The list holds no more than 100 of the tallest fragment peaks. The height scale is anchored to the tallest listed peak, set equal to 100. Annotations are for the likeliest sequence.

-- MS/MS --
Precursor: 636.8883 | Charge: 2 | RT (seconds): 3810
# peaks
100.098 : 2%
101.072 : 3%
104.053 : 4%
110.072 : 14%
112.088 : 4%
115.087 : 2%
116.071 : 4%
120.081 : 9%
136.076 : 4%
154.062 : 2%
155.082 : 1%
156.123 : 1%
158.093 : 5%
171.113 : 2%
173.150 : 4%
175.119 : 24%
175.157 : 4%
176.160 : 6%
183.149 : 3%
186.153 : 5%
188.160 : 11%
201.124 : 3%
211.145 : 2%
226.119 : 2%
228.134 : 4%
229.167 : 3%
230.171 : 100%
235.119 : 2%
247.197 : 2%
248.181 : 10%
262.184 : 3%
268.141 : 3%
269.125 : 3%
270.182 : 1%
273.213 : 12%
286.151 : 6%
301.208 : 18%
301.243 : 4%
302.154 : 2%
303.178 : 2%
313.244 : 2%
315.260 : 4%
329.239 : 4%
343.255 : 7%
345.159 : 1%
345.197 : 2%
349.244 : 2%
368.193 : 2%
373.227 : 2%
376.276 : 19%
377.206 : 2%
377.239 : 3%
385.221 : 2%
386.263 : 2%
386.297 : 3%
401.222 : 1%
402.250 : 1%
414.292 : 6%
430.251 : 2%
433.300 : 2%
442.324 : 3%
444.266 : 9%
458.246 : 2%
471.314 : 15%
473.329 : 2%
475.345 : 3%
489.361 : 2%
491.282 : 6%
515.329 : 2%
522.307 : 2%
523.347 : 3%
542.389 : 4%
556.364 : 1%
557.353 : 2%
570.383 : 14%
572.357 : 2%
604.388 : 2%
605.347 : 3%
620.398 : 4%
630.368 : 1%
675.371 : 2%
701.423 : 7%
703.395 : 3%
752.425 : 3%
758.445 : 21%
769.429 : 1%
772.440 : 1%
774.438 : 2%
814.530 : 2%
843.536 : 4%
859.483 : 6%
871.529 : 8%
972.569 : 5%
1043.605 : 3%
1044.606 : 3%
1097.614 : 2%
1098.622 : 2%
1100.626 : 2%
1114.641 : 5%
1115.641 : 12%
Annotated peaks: imm Q (101.072), imm M (104.053), imm R-NH3 (112.088), y1-NH3+ (158.093), y1+ (175.119), whole tag (230.171), int. LGV (270.182), a1+ (273.213), y2-NH3+ (286.151), b1+ (301.208), int. MGL (302.154), y2+ (303.178), int. GVMG (345.159), y3-NH3+ (385.221), a2+ (386.297), int. LGVM (401.222), y3+ (402.250), b2+ (414.292), b3+ (471.314), y4+ (515.329), a4+ (542.389), b4+ (570.383), y5+ (572.357), b5+ (701.423), y6+ (703.395), b6+ (758.445), a7+ (843.536), y8+ (859.483), b7+ (871.529), y9+ (972.569)
Putative peptide: [TMT6plex]-ALGVMGLVQR
Estimated probability: 99%
Formula: C53[13C]4H102N15[15N]O14S
Bonds covered: 9 of 9
Source protein: Hormone-sensitive lipase (Lipe, P54310)

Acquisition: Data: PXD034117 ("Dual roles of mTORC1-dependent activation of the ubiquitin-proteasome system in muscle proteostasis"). The origin of the sample is Mus musculus. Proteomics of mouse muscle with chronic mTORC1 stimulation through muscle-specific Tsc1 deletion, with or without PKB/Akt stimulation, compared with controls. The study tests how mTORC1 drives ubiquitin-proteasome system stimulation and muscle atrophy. Sample details: material: skeletal muscle. The protein sample was treated with trypsin for digestion. The mass spectrometer was Q Exactive HF.